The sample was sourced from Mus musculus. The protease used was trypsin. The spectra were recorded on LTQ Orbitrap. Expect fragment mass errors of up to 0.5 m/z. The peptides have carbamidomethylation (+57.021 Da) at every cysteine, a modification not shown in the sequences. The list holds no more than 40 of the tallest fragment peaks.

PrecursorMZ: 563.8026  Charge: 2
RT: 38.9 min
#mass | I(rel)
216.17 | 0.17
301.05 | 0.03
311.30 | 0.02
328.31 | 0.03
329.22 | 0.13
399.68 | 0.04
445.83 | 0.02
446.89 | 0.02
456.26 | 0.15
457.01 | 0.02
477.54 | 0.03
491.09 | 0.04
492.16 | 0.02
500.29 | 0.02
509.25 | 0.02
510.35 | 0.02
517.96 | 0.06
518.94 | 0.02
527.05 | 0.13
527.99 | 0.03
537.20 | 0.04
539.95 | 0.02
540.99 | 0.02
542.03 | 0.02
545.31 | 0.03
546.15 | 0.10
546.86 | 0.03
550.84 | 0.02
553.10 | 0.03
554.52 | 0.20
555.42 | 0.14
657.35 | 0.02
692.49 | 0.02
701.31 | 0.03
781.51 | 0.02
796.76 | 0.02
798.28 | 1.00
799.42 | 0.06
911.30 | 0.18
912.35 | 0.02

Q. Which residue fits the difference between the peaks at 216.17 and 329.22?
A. Observed difference: 113.05. Matching residue: leucine or isoleucine (L/I). Residue mass: 113.08.

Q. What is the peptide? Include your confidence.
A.
1. TNLPSNTAFR[Label:13C(6)] (prob. 0.99)

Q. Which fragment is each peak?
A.
* 216.17 = b2
* 301.05 = a3
* 328.31 = y2
* 329.22 = b3
* 399.68 = y7^2
* 456.26 = y8^2
* 500.29 = y4
* 701.31 = y6
* 798.28 = y7
* 911.30 = y8
* 912.35 = y8 13C

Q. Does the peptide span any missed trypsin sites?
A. Missed cleavages: none.

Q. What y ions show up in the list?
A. y2, y4, y6, y7 and y8.

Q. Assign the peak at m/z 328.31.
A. You are looking at y2 at m/z 328.31, which corresponds to the last 2 residues (FR), charge 1+.

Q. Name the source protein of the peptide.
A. Aldehyde oxidase 3 (Aox3, G3X982), residues 908 to 917; number of other genes with the same peptide: 3.